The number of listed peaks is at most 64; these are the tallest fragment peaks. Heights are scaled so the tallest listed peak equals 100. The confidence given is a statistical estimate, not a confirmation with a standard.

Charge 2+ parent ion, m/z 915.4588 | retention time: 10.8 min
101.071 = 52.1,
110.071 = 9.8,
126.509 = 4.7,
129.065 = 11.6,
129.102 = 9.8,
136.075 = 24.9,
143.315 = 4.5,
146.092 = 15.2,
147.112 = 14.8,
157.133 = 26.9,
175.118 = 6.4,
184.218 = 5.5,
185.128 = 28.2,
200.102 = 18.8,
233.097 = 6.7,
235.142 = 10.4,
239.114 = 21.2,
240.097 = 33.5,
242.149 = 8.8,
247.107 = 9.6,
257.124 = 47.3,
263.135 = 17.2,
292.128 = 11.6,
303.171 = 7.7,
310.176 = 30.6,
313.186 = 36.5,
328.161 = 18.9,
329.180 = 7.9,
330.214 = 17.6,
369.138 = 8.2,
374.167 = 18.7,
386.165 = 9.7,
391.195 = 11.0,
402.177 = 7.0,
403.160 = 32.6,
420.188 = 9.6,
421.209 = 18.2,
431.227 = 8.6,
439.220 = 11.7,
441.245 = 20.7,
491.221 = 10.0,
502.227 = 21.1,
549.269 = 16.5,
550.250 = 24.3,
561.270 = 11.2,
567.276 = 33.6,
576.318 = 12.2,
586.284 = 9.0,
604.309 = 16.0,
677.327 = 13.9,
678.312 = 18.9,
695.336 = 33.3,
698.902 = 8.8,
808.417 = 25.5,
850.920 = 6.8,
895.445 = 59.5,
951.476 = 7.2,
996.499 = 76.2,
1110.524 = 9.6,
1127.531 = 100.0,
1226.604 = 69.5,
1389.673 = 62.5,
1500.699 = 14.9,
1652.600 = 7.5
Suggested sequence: LAQQYVMTSLQQEYK
P(correct): 0.99
Modifications: none
Molecular formula: C81H128N20O26S
Mass error: +0.1 ppm
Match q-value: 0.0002
Measured neutral mass: 1828.903 Da
Residues the ladder does not order: L1-A2
Peak assignments: 147.11 y1, 310.18 y2, 439.22 y3, 567.28 y4, 695.34 y5, 808.42 y6, 895.45 y7, 996.50 y8, 1127.53 y9, 1226.60 y10, 1389.67 y11, 185.13 b2, 313.19 b3, 441.25 b4, 604.31 b5, 129.10 y1-H2O, 421.21 y3-H2O, 549.27 y4-H2O, 550.25 y4-NH3, 677.33 y5-H2O, 678.31 y5-NH3, 1500.70 y12-NH3, 157.13 a2, 200.10 int. AQ, 233.10 int. MT, 242.15 int. LQ, 257.12 int. QQ, 292.13 int. QY, 328.16 int. AQQ, 329.18 int. SLQ, 386.17 int. QQE, 391.20 int. QYV, 420.19 int. QQY, 491.22 int. AQQY, 101.07 immonium Q, 136.08 immonium Y

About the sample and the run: The peptides result from digestion with trypsin. MS used: Orbitrap Fusion Lumos.